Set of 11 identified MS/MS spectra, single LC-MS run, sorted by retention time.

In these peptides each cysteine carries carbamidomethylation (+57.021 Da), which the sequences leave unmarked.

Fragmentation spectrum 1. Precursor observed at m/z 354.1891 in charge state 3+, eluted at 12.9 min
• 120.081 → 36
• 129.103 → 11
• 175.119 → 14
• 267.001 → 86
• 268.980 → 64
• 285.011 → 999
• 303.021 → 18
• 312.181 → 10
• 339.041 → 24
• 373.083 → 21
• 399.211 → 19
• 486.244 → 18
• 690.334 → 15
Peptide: KELGFSSHR - very likely, 90%
Peak identities:
* 120.081 = immonium F
* 399.211 = y3
* 486.244 = y4
* 690.334 = y6
* 175.119 = y1
* 312.181 = y2

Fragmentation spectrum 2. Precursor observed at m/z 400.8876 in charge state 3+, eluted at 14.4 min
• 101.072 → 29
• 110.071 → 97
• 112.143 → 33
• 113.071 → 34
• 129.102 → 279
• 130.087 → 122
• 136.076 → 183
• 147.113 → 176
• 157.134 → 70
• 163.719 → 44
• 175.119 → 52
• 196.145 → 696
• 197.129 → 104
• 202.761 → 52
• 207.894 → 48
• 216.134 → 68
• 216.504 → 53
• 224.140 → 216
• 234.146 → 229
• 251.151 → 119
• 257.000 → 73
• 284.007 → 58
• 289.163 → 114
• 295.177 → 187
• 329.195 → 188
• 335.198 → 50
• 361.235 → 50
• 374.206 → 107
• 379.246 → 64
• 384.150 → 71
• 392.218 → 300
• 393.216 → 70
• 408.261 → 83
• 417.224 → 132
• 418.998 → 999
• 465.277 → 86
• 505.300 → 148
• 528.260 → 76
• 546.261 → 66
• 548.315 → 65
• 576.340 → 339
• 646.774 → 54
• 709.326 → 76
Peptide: KLHLYEQGGR - very likely, 90%
Peak identities:
* 136.076 = immonium Y
* 417.224 = y4
* 289.163 = y3
* 110.071 = immonium H
* 528.260 = y5-H2O
* 709.326 = y6
* 546.261 = y5
* 379.246 = b3
* 175.119 = y1
* 361.235 = b3-H2O
* 101.072 = immonium Q

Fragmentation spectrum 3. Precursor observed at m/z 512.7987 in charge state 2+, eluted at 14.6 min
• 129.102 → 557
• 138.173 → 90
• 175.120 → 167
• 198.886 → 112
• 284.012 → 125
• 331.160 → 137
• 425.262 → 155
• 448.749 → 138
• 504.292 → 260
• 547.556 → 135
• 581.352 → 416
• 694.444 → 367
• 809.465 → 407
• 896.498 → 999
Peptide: KSDLGVHLR - near certain, 99%
Peak identities:
* 896.498 = y8
* 581.352 = y5
* 809.465 = y7
* 694.444 = y6
* 504.292 = p-NH3++
* 175.120 = y1
* 425.262 = y3
* 448.749 = y8++
* 331.160 = b3

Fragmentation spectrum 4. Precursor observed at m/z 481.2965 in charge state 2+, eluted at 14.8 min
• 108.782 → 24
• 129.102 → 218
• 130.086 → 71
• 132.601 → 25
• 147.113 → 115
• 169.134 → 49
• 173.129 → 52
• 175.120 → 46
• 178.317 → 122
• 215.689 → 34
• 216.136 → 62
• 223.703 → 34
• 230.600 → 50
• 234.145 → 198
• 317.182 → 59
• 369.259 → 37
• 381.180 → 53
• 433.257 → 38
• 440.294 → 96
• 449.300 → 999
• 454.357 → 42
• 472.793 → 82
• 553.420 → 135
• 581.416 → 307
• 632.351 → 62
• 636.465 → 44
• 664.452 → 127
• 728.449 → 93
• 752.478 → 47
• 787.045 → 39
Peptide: RVLLVM(ox)SK - near certain, 98%
Peak identities:
* 449.300 = p-CH4SO++
* 581.416 = b5
* 129.102 = y1-H2O
* 234.145 = y2
* 553.420 = a5
* 664.452 = b6-CH4SO
* 147.113 = y1
* 728.449 = b6
* 130.086 = y1-NH3
* 216.136 = y2-H2O
* 317.182 = y3-CH4SO
* 381.180 = y3
* 369.259 = b3

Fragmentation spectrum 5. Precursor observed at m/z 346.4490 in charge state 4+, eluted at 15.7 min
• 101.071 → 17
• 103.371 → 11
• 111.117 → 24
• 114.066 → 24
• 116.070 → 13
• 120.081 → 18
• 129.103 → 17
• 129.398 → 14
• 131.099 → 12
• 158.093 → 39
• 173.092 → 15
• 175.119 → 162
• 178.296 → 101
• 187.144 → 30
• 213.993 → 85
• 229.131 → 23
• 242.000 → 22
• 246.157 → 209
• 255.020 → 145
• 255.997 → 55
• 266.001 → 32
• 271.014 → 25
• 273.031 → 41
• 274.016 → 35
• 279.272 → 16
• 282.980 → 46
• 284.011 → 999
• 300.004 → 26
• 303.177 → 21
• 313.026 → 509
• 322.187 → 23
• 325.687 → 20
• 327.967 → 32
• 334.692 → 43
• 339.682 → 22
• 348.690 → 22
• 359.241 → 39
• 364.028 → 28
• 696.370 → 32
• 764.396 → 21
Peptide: TKDHTLVQTIAR - very likely, 90%
Peak identities:
* 246.157 = y2
* 175.119 = y1
* 158.093 = y1-NH3
* 359.241 = y3
* 696.370 = b6
* 229.131 = y2-NH3
* 339.682 = b6-H2O++
* 348.690 = b6++
* 101.071 = immonium Q
* 173.092 = b3++

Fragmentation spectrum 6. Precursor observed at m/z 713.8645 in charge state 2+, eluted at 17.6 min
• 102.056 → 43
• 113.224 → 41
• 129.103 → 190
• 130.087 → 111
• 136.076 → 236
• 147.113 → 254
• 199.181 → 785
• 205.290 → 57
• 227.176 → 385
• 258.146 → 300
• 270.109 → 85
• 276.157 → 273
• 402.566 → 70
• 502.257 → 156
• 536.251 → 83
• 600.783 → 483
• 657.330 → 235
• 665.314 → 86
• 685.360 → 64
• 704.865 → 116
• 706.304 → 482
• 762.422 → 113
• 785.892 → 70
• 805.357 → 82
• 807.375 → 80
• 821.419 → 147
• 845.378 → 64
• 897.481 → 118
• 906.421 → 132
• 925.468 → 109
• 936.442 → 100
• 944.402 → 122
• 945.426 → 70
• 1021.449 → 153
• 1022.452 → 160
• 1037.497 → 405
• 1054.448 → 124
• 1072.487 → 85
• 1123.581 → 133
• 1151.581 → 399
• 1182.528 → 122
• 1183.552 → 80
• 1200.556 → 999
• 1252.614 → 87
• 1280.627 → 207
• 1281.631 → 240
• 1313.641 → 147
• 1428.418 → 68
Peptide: LLYTDRYPEEK - near certain, 99%
Peak identities:
* 1200.556 = y9
* 199.181 = a2
* 600.783 = y9++
* 1037.497 = y8
* 1151.581 = b9
* 227.176 = b2
* 258.146 = y2-H2O
* 276.157 = y2
* 147.113 = y1
* 1281.631 = b10 M+1
* 136.076 = immonium Y
* 657.330 = y10++
* 1280.627 = b10
* 129.103 = y1-H2O
* 502.257 = y4
* 1313.641 = y10
* 821.419 = y6
* 1123.581 = a9
* 1182.528 = y9-H2O
* 897.481 = a7
* 704.865 = p-H2O++
* 762.422 = b6
* 130.087 = y1-NH3
* 925.468 = b7
* 936.442 = y7
* 665.314 = y5
* 536.251 = int(YTDR)
* 102.056 = immonium E

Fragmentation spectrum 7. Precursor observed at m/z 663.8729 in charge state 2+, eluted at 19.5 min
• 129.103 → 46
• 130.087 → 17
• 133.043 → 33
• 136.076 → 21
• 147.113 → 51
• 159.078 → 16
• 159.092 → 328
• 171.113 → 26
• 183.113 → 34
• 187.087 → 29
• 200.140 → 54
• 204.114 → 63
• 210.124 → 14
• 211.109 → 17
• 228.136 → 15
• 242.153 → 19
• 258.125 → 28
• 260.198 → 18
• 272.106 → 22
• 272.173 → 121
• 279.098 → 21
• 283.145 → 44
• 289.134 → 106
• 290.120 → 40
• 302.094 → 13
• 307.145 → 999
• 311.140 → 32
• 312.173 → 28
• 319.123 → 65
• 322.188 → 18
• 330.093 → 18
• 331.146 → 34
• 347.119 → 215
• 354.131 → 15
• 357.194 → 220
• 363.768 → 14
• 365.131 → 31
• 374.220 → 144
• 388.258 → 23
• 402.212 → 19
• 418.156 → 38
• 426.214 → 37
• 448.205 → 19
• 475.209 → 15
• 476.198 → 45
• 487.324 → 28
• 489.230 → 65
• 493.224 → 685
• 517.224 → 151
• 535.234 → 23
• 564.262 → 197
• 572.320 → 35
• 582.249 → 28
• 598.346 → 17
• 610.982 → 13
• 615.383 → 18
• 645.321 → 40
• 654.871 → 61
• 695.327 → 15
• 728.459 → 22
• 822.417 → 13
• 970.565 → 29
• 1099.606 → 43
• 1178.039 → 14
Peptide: QVENQLQVQLK - very likely, 90%
Peak identities:
* 654.871 = p-H2O++
* 200.140 = a2
* 147.113 = y1
* 129.103 = y1-H2O
* 1099.606 = y9
* 970.565 = y8
* 487.324 = y4
* 582.249 = b5-NH3
* 388.258 = y3
* 728.459 = y6
* 615.383 = y5
* 260.198 = y2
* 598.346 = y5-NH3
* 211.109 = b2-NH3
* 130.087 = y1-NH3
* 695.327 = b6-NH3
* 228.136 = b2
* 210.124 = b2-H2O
* 822.417 = b7-H2O

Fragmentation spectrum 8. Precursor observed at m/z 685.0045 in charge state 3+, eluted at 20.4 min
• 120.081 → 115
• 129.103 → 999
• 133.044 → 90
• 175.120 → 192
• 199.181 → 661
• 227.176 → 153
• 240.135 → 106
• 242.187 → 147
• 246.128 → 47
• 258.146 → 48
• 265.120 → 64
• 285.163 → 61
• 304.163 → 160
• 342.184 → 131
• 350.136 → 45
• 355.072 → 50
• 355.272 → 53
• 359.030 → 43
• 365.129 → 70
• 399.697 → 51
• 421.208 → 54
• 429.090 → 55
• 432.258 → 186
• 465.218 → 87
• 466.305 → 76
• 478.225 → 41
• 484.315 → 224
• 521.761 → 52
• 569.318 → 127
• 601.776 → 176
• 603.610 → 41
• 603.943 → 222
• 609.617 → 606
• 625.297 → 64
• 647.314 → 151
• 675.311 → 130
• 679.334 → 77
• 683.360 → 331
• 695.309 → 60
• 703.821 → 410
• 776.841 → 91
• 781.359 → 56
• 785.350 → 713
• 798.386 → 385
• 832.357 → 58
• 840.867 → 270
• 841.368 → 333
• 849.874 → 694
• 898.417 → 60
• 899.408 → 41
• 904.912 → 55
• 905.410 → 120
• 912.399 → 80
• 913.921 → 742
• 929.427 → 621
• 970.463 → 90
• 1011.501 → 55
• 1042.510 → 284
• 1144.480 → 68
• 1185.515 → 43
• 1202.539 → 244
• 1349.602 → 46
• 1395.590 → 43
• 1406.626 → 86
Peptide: LLKEYGFCIMDNHKER - near certain, 99%
Peak identities:
* 913.921 = y14++
* 785.350 = y12++
* 849.874 = y13++
* 199.181 = a2
* 929.427 = y7
* 609.617 = y14+++
* 703.821 = y11++
* 798.386 = y6
* 841.368 = y13-NH3++
* 683.360 = y5
* 1042.510 = y8
* 840.867 = y13-H2O++
* 1202.539 = y9
* 484.315 = b4
* 175.120 = y1
* 432.258 = y3
* 601.776 = y9++
* 304.163 = y2
* 227.176 = b2
* 647.314 = y15+++
* 242.187 = int(LK)
* 342.184 = y5++
* 675.311 = y10++
* 569.318 = y4
* 905.410 = y14-NH3++
* 120.081 = immonium F
* 240.135 = int(KE-H2O)
* 776.841 = y12-NH3++
* 133.044 = immonium C(cam)
* 970.463 = y15++
* 465.218 = y7++
* 1406.626 = y11
* 912.399 = y7-NH3
* 679.334 = p-NH3+++
* 466.305 = b4-H2O
* 365.129 = int(GFC)
* 285.163 = y4++
* 695.309 = y11-NH3++
* 781.359 = y6-NH3
* 1011.501 = b8
* 904.912 = y14-H2O++
* 421.208 = int(KEY)
* 355.272 = b3
* 521.761 = y8++
* 399.697 = y6++
* 258.146 = int(KE)
* 1349.602 = y10
* 350.136 = int(EYG)
* 1185.515 = y9-NH3

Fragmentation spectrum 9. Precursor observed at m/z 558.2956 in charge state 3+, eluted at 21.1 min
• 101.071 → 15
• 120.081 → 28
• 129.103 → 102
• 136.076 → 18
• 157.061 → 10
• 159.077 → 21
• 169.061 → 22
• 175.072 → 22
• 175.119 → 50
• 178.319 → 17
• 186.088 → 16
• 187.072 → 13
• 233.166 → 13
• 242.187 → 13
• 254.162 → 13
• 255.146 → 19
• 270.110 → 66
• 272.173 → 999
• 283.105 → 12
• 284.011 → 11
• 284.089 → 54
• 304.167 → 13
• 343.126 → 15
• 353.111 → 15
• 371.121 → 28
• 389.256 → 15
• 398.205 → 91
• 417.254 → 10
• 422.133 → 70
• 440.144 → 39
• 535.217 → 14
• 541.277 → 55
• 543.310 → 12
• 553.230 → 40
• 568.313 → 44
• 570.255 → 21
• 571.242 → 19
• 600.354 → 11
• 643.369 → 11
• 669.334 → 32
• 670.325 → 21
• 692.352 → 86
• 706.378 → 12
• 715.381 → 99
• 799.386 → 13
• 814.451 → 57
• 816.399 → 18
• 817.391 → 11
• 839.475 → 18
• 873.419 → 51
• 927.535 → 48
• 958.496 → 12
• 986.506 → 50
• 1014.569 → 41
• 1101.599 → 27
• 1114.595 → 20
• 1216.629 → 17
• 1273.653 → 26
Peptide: QGDSSLVFGIKPGDPR - very likely, 90%
Peak identities:
* 272.173 = y2
* 398.205 = int(KPGD)
* 692.352 = b14-H2O++
* 270.110 = int(PGD)
* 541.277 = y5
* 284.089 = b3-NH3
* 873.419 = b9-H2O
* 175.119 = y1
* 986.506 = b10-H2O
* 371.121 = b4-NH3
* 120.081 = immonium F
* 175.072 = int(SS)
* 169.061 = b2-NH3
* 570.255 = b6-H2O
* 1114.595 = b11-H2O
* 255.146 = y2-NH3
* 571.242 = b6-NH3
* 816.399 = b8-H2O
* 839.475 = y8
* 186.088 = b2
* 101.071 = a1
* 254.162 = y2-H2O
* 304.167 = int(VFG)
* 242.187 = int(IK)
* 283.105 = b3-H2O
* 543.310 = y10++
* 643.369 = y12++
* 157.061 = int(SS-H2O)
* 417.254 = int(LVFG)

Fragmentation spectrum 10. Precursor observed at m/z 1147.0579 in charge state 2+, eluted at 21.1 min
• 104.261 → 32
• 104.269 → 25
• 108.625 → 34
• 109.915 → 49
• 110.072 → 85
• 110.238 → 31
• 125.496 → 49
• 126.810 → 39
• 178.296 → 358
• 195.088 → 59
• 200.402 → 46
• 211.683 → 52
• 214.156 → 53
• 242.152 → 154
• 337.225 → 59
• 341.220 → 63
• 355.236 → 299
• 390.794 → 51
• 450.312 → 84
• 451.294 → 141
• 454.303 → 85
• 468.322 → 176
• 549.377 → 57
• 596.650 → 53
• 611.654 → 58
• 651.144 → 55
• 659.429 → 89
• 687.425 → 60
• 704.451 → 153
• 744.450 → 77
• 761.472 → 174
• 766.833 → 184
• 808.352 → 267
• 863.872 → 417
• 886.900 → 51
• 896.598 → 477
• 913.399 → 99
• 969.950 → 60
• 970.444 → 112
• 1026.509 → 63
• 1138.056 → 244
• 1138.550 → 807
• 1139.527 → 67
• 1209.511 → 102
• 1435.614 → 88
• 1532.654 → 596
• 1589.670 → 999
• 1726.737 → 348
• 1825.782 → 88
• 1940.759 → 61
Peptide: QLIIVHGPPEASQDLAECCR - very likely, 90%
Peak identities:
* 1589.670 = y14
* 1138.550 = p-NH3++
* 1532.654 = y13
* 863.872 = y15++
* 1726.737 = y15
* 355.236 = b3
* 808.352 = y6
* 1138.056 = p-H2O++
* 766.833 = y13++
* 468.322 = b4
* 761.472 = b7
* 242.152 = b2
* 704.451 = b6
* 451.294 = b4-NH3
* 970.444 = y17++ M+1
* 1209.511 = y10
* 913.399 = y16++
* 1435.614 = y12
* 110.072 = immonium H
* 450.312 = b4-H2O
* 744.450 = b7-NH3
* 969.950 = y17++
* 687.425 = b6-NH3
* 195.088 = int(HG)
* 337.225 = b3-H2O
* 549.377 = b5-H2O
* 214.156 = a2

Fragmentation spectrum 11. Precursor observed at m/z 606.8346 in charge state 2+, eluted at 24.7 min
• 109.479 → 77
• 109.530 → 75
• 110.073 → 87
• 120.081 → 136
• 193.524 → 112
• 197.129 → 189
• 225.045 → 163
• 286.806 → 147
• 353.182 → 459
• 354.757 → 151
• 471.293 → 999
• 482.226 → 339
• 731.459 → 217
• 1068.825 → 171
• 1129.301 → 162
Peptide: (pyro)-QLQEFIPNIK - very likely, 90%
Peak identities:
* 471.293 = y4
* 353.182 = b3
* 482.226 = b4
* 731.459 = y6
* 197.129 = a2
* 120.081 = immonium F

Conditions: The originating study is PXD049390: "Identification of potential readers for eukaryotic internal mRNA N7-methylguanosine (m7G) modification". The sample under study is from Homo sapiens. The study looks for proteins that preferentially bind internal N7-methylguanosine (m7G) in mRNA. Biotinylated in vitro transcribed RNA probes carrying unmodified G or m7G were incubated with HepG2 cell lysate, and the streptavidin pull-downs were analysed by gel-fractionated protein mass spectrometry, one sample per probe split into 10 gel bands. Peptides were produced with trypsin as the protease. Data were collected on Orbitrap Fusion Lumos.